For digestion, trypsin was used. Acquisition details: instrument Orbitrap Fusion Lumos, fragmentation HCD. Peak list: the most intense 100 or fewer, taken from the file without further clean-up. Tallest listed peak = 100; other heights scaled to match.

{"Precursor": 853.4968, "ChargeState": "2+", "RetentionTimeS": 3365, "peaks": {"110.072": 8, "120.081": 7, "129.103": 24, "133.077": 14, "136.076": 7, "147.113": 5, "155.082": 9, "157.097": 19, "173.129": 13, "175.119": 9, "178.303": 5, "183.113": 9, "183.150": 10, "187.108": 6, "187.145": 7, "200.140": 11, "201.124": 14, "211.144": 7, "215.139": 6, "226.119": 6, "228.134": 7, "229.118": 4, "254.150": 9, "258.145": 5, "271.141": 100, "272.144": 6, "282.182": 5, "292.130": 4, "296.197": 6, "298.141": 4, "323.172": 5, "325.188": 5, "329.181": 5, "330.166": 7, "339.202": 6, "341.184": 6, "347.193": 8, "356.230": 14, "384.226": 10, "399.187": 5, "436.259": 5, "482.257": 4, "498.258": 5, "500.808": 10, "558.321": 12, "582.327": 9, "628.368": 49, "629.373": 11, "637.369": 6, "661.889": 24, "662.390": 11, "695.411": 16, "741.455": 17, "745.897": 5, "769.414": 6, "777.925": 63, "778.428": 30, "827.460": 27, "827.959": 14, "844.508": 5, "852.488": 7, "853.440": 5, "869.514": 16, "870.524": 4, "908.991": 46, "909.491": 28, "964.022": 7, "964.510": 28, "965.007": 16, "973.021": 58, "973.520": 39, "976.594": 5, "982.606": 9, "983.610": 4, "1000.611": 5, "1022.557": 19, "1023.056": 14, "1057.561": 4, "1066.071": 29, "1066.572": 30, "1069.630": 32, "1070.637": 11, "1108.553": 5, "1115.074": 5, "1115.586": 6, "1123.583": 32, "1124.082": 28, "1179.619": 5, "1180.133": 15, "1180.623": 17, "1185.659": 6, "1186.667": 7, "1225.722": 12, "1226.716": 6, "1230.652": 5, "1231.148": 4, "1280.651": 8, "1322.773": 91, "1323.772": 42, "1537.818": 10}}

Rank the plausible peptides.
GVNLPGVSIQLPALAEK (0.99)

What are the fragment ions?
147.113 y1; 347.193 y3; 628.368 y6; 741.455 y7; 869.514 y8; 982.606 y9; 1069.630 y10; 1225.722 y12; 1322.773 y13; 661.889 y13++; 157.097 b2; 271.141 b3; 384.226 b4; 637.369 b7; 258.145 y2-H2O; 329.181 y3-H2O; 330.166 y3-NH3; 129.103 a2; 356.230 a4; 254.150 int(PGV); 282.182 int(LPA); 325.188 int(NLP); 339.202 int(QLP); 341.184 int(PGVS); 582.327 int(PGVSIQ); 272.144 b3 isotope; 629.373 y6 isotope; 662.390 y13++ isotope; 870.524 y8 isotope; 983.610 y9 isotope; 1070.637 y10 isotope; 1226.716 y12 isotope; 1323.772 y13 isotope